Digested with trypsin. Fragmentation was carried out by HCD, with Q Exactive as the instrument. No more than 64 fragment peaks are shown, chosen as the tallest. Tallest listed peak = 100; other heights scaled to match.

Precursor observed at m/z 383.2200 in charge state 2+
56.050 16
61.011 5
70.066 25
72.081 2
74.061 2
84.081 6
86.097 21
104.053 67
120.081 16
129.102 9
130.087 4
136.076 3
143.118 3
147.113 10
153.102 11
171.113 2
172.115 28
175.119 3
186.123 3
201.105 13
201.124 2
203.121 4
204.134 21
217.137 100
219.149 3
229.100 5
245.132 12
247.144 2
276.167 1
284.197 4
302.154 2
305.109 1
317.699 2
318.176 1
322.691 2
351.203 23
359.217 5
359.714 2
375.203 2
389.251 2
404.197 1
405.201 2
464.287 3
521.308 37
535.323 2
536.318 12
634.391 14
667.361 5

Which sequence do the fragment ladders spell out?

Precursor m/z 383.2200 at 2+ works out to 764.425 Da neutral mass.

Stepping through the y ions from the C-terminus, beginning from water plus a proton (19.018):
y1 147.113: +128.095 = K
y2 204.134: +57.021 = G
y3 351.203: +147.069 = F
y4 464.287: +113.084 = L/I
y5 521.308: +57.021 = G
y6 634.391: +113.083 = L/I
Last y ion to MH+: 131.04 = M

b ladder from the N-terminus, baseline proton = 1.007:
b2 245.132: +244.125 = a gap that fits F + P, or L/I + M (order open)
b3 302.154: +57.022 = G

It matches MLGLFGK, which is 764.425 Da by calculation. The masses do not tell L from I, so that choice is not read from the ladders.

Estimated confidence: 99%
Peak annotations: imm(K-NH3) = 84.08 | imm(L/I) = 86.10 | imm(M) = 104.05 | imm(F) = 120.08 | y1-H2O = 129.10 | y1-NH3 = 130.09 | internal LG-CO = 143.12 | y1 = 147.11 | internal LG = 171.11 | y2-H2O = 186.12 | y2 = 204.13 | a2 = 217.14 | b2 = 245.13 | internal LGL = 284.20 | b3 = 302.15 | y6++ = 317.70 | y3 = 351.20 | internal GLFG = 375.20 | y4 = 464.29 | y5 = 521.31 | y6 = 634.39